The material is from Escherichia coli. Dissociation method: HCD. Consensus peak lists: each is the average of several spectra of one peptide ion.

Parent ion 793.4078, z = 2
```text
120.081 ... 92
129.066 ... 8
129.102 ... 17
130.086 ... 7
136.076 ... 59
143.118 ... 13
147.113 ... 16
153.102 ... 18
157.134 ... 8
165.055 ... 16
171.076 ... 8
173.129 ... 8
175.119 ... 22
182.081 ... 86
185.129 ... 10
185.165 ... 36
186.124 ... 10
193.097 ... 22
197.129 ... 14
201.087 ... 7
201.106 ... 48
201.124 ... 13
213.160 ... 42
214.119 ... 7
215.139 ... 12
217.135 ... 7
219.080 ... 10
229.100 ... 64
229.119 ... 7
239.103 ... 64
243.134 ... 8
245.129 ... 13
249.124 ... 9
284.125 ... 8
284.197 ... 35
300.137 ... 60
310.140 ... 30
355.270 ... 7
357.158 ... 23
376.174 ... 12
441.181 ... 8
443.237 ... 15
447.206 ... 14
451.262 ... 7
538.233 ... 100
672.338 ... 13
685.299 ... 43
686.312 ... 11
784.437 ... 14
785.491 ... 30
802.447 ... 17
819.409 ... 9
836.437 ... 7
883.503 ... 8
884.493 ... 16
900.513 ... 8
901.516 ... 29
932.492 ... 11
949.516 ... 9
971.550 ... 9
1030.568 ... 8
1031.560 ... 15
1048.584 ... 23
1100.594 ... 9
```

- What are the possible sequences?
  LVAVGNTFVFPMAGY
Estimated probability: 99%
Competing matches: none close

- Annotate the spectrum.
  y1 182.081
y2 239.103
y3 310.140
y4 441.181
y5 538.233
y6 685.299
b2 213.160
b3 284.197
b8 802.447
b9 901.516
b10 1048.584
b8-H2O 784.437
b9-H2O 883.503
b9-NH3 884.493
b10-H2O 1030.568
b10-NH3 1031.560
a2 185.165
int. AG 129.066
int. PM-CO 201.106
int. FP-CO 217.135
int. PM 229.100
int. FP 245.129
int. TF 249.124
int. PMA 300.137
int. PMAG 357.158
int. FPM 376.174
int. FPMA 447.206
F immonium 120.081
Y immonium 136.076
y6 M+1 686.312

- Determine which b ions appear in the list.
  b2, b3, b8, b9 and b10.

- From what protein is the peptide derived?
  Lipoprotein 28 (nlpA, P04846), residues 104 to 118.